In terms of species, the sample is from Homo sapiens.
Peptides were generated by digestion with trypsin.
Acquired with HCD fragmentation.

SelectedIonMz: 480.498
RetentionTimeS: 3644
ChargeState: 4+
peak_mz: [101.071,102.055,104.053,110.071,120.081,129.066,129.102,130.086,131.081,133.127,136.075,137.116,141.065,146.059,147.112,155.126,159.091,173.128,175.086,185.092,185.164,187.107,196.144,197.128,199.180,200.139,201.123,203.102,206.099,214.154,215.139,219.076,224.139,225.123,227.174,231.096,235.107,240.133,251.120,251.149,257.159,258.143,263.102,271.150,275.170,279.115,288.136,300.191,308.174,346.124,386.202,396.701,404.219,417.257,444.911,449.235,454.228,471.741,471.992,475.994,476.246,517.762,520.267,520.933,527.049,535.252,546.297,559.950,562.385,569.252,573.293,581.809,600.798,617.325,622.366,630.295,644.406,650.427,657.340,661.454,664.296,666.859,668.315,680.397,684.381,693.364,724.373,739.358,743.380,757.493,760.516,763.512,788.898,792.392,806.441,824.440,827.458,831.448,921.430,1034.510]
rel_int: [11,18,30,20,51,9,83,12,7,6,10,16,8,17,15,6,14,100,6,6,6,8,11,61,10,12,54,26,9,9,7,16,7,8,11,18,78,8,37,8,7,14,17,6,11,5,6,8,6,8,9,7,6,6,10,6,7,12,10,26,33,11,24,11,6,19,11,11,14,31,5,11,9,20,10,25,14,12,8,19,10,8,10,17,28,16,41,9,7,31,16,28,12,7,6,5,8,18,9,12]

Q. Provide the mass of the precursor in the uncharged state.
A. Mass (neutral) 1917.963 Da, computed as (m/z − 1.00728) × 4.

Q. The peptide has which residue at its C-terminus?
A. K, lysine.

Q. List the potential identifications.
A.
  QLTEDVAKLEKEMEQK (confident, 99%)

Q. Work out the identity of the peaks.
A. 129.10 y1-H2O | 724.37 y12 2+ | 476.25 prec-NH3 4+ | 569.25 b5-H2O | 104.05 imm. M | 475.99 prec-H2O 4+ | 617.33 y10 2+ | 535.25 y4 | 102.06 imm. E | 147.11 y1 | 258.14 y2-NH3 | 130.09 y1-NH3 | 788.90 y13 2+ | 1034.51 y8 | 101.07 a1 | 581.81 y9 2+ | 559.95 y14 3+ | 275.17 y2 | 517.76 y8 2+ | 668.32 b6-H2O | 444.91 y11 3+ | 664.30 y5 | 214.15 a2 | 739.36 b7-H2O | 386.20 y3-H2O | 921.43 y7 | 346.12 internal-TED | 225.12 b2-NH3 | 666.86 y11 2+ | 224.14 b2-H2O | 396.70 y6 2+ | 454.23 b4-H2O | 792.39 y6 | 257.16 y2-H2O | 404.22 y3 | 573.29 y9-NH3 2+

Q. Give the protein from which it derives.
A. Deubiquitinase OTUD6B (OTUD6B, Q8N6M0), residues 47 to 62.

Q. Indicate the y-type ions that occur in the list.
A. y1, y2, y3, y4, y5, y6, y7, y8, y9, y10, y11, y12, y13 and y14.

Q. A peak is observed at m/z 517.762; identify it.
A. The ion y8 2+ gives the peak at m/z 517.762; it corresponds to the last 8 residues (LEKEMEQK), charge 2+.